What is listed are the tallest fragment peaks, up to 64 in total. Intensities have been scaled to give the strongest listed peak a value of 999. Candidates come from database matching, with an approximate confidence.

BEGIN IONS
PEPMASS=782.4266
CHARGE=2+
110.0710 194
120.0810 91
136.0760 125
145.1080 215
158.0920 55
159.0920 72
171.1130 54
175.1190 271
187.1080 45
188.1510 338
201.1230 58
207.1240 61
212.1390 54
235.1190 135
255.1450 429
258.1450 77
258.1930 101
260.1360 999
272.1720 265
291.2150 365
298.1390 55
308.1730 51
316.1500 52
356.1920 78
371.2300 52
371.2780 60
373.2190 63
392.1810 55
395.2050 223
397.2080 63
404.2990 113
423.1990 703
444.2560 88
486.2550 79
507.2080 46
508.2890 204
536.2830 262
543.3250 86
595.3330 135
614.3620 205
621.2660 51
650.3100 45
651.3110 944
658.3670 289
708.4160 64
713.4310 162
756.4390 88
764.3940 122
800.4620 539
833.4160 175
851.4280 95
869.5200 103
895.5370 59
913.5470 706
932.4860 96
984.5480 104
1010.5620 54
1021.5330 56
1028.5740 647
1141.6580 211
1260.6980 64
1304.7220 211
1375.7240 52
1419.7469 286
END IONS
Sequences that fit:
  (itraq4)-DYIDISVAVATPR, probability 99%
Formula: C67[13C]3H114N17[15N]O22
Precursor error: -2.5 ppm
Bonds covered: 12 of 12
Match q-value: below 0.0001
From protein: Dihydrolipoyllysine-residue succinyltransferase component of 2-oxoglutarate dehydrogenase complex, mitochondrial (Dlst, Q9D2G2)
Residues: 314-326
Precursor neutral mass: 1562.839 Da
Order not fixed by the main ion series: none
Fragment matches:
175.12,y(1)
272.17,y(2)
373.22,y(3)
444.26,y(4)
543.33,y(5)
614.36,y(6)
713.43,y(7)
800.46,y(8)
913.55,y(9)
1028.57,y(10)
1141.66,y(11)
1304.72,y(12)
260.14,b(1)
423.20,b(2)
536.28,b(3)
651.31,b(4)
764.39,b(5)
851.43,b(6)
1021.53,b(8)
158.09,y(1)-NH3
255.15,y(2)-NH3
356.19,y(3)-NH3
895.54,y(9)-H2O
1010.56,y(10)-H2O
833.42,b(6)-H2O
932.49,b(7)-H2O
395.21,a(2)
508.29,a(3)
171.11,int. VA
187.11,int. SV
201.12,int. IS
258.15,int. SVA
298.14,int. DIS-H2O
316.15,int. DIS
371.23,int. ISVA
392.18,int. YID
136.08,Imm-Y
145.11,cleaved tag

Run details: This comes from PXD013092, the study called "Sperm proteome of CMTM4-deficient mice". This one is from Mus musculus. Sample details: material: sperm; itraq mix: Cmtm4 knockout and wild type. Enzyme used for proteolysis: trypsin. MS used: Q Exactive.